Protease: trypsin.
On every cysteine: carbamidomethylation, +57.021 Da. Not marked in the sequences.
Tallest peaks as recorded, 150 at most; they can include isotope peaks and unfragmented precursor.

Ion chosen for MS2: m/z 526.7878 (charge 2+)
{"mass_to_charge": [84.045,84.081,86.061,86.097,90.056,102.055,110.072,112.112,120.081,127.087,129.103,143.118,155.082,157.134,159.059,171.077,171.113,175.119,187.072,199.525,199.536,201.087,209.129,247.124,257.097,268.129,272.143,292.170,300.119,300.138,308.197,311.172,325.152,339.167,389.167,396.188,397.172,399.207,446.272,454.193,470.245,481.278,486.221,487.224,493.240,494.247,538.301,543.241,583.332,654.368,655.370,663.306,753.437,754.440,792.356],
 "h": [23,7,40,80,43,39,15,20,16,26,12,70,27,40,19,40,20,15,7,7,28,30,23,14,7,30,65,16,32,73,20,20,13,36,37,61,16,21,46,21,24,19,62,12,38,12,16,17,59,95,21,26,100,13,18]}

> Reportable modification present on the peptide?
Yes, as follows: an acetaldehyde adduct on the N-terminus.

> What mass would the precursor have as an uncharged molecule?
Take the m/z, subtract 1.00728, multiply what remains by 2, and you get 1051.561 Da.

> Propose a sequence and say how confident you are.
1. (+26.02)-LCVAHGITR [0.90]

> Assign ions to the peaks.
86.10	imm L/I
110.07	imm H
112.11	a1
175.12	y1
272.14	a2
292.17	y5++
300.14	b2
399.21	b3
446.27	y4
470.25	b4
583.33	y5
654.37	y6
655.37	y6 iso1
753.44	y7
754.44	y7 iso1

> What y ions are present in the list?
y1, y4, y5, y6 and y7.

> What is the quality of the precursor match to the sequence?
Taking 526.7871 as the calculated m/z, the error equals +1.3 ppm.

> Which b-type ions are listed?
b2, b3 and b4.